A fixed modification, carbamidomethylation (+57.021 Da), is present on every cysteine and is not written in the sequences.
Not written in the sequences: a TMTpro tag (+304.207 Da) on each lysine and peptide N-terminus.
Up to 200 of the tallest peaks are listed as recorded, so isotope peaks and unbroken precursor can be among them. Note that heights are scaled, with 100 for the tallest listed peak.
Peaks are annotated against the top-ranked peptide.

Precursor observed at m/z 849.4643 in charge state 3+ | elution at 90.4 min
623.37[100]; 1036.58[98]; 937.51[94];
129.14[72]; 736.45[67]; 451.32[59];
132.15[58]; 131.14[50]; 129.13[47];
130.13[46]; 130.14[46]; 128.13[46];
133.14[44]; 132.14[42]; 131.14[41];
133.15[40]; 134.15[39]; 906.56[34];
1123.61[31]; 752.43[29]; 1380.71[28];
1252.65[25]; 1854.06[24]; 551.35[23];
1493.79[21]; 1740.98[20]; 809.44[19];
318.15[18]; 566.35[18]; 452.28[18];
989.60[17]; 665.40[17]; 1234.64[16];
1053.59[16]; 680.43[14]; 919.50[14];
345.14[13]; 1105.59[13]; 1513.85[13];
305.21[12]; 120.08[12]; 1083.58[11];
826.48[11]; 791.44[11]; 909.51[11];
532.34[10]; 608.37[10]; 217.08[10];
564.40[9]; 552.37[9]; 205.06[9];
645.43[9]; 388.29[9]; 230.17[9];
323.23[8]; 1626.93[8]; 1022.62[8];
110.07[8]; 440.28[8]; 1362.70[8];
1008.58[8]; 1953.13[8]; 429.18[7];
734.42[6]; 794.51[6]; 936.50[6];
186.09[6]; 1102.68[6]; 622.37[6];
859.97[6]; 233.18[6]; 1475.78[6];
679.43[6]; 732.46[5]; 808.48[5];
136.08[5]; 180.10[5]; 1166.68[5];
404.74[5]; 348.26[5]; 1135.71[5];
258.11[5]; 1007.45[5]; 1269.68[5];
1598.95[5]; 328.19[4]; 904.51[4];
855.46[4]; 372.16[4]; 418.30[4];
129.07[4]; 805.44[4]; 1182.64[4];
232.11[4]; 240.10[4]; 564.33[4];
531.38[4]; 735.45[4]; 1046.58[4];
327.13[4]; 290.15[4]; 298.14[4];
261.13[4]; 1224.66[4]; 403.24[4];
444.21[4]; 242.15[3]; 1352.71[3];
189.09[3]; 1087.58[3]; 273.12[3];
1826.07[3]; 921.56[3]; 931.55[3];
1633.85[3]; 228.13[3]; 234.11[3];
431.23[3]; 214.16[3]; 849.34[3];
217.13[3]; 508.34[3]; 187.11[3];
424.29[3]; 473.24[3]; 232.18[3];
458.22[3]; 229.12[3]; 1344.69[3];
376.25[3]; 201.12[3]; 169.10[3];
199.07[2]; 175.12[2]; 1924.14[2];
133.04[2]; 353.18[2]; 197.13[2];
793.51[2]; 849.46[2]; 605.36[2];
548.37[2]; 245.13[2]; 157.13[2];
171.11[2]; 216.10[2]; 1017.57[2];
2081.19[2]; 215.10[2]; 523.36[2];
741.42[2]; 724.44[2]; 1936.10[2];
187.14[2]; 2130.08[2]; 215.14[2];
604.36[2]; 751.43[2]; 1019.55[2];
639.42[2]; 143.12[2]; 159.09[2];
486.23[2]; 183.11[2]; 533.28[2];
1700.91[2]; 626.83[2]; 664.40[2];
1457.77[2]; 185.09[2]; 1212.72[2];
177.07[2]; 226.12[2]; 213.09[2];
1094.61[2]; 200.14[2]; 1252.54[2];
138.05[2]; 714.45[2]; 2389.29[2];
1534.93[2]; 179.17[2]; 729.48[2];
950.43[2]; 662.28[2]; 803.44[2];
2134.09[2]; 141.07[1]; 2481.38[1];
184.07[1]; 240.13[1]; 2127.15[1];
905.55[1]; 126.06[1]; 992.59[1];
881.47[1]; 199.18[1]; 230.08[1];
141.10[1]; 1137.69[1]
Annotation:
120.08  imm F
128.13  reporter ion
129.13  reporter ion
129.14  reporter ion
130.13  reporter ion
130.14  reporter ion
131.14  reporter ion
131.14  reporter ion
132.14  reporter ion
132.15  reporter ion
133.14  reporter ion
133.15  reporter ion
134.15  reporter ion
143.12  int. GL-28
169.10  int. VS-18
171.11  int. GL
177.07  int. M[+15.9949]G-28
186.09  int. GQ
187.11  int. VS
189.09  int. SE-28
199.07  int. SE-18
200.14  int. QV-28
205.06  int. M[+15.9949]G
214.16  int. QI-28
217.08  int. SE
228.13  int. QV
240.10  int. EQ-18
242.15  int. QI
258.11  int. EQ
261.13  int. IM[+15.9949]
273.12  int. SGQ
305.21  intact tag
318.15  int. IM[+15.9949]G
327.13  int. SEQ-18
345.14  int. SEQ
424.29  a1
431.23  int. IM[+15.9949]GL
444.21  int. QVSE
451.32  y1
452.28  b1
458.22  int. SEQI
523.36  a2
551.35  b2
566.35  y2
605.36  y3-18
608.37  b3
623.37  y3
665.40  b4
724.44  a5
734.42  b5-18
736.45  y4
752.43  b5
791.44  b6-18
805.44  y12(2+)
809.44  b6
849.46  precursor(3+)
906.56  y6
909.51  a7
919.50  b7-18
937.51  b7
989.60  y7-64
1008.58  a8
1019.55  b8-17
1036.58  b8
1053.59  y7
1102.68  y8-64
1105.59  b9-18
1123.61  b9
1166.68  y8
1224.66  a10
1234.64  b10-18
1252.65  b10
1352.71  a11
1362.70  b11-18
1380.71  b11
1475.78  b12-18
1493.79  b12
1633.85  b14-64
Best hit: FVGGSGQVSEQIM[+15.9949]GLLGDK
How sure: 99%
PTMs: oxidation on M13; Precursor error: +0.1 ppm; Explained intensity: 76%; Protein: Amine oxidase [flavin-containing] A (Maoa, P21396); Location: 219-237; Species: Rattus norvegicus

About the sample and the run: The analysed material came from Rattus norvegicus. Sample conditions: material: hippocampus; time: aged (70 weeks old at start); tmt mix: ethanol gavage and water gavage rats; fraction: 12. Proteins were proteolysed with trypsin. Data acquired on Q Exactive HF.